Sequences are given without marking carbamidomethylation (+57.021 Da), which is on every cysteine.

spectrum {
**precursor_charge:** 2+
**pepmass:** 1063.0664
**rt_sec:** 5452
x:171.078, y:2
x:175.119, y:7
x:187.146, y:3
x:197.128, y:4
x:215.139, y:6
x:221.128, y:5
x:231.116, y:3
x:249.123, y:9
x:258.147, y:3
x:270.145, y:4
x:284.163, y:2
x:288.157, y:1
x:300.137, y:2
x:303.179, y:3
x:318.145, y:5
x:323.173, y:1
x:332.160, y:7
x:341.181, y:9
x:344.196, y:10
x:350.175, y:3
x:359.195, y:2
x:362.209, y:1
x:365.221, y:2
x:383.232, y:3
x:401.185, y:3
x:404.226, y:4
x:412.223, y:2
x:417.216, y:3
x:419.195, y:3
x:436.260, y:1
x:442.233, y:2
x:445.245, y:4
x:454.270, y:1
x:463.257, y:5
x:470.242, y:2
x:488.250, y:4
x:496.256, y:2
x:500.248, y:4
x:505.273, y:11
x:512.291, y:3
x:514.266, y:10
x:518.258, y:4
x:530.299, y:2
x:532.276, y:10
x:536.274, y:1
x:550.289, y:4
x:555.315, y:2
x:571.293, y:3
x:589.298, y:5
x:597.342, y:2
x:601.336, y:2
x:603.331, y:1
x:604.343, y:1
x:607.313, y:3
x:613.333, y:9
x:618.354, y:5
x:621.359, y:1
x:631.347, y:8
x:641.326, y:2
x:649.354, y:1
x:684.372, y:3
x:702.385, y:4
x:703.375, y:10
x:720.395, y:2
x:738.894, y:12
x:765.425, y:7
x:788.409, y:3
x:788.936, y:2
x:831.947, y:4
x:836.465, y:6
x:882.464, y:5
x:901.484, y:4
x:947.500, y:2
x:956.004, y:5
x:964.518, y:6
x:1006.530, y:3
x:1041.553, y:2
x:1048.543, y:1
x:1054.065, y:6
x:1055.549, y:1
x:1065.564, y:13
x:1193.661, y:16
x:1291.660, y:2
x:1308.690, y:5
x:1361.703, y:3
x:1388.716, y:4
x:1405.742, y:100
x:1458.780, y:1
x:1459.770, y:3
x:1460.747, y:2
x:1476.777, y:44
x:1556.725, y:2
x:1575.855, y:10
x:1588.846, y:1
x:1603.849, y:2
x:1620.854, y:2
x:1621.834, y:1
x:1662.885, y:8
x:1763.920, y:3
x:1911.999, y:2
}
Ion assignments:
ion	m/z
y1 +R	175.119
y2 +Q	303.179
y3 +T	404.226
y4 +T	505.273
y5 +I	618.354
y6 +F	765.425
y7 +A	836.465
y8 +Q	964.518
y9 +T	1065.564
y10 +K	1193.661
y10^2+	597.342
y11 +D	1308.690
y12 +P	1405.742
y12^2+	703.375
y13 +A	1476.777
y13^2+	738.894
y14 +V	1575.855
y15 +S	1662.885
y15^2+	831.947
y16 +T	1763.920
y16^2+	882.464
y17^2+ +F	956.004
y18^2+ +T	1006.530
b2 +LT	215.139
b3 +F	362.209
b4 +T	463.257
b5 +S	550.289
b6 +V	649.354
b7 +A	720.395
b15	1620.854
y4-17	488.250
y5-17	601.336
y8-17	947.500
y9-17	1048.543
y11-17	1291.660
y12-17	1388.716
y13-18	1458.780
y13-17	1459.770
b2-18	197.128
b3-18	344.196
b4-18	445.245
b5-18	532.276
b6-18	631.347
b7-18	702.385
b15-17	1603.849
a2	187.146
a6	621.359
precursor-18^2+	1054.065
internal-TF-28	221.128
internal-TF	249.123
internal-SVA	258.147
internal-TSV-18	270.145
internal-TSV	288.157
internal-PDK	341.181
internal-TSVA	359.195
internal-PDKTQA	641.326
Sequence: LTFTSVAPDKTQAFITTQR
Est. probability: 99%
Other possibilities: none found
Elemental formula: C95H153N25O30
Mass error: -1.5 ppm
Bonds covered: 18 of 18
Taxon: Ruegeria pomeroyi

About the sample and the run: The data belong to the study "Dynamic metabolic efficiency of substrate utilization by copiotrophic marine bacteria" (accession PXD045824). Species in the dataset: Alteromonas macleodii and Ruegeria pomeroyi DSS-3. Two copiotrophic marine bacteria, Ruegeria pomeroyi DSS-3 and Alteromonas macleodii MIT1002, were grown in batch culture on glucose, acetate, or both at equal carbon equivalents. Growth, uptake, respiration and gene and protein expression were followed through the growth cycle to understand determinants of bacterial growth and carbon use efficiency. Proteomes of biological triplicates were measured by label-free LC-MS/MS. The sample: strain: DSS-3; material: cells; medium: acetate. For digestion, trypsin was used. Spectrometer: Orbitrap Fusion.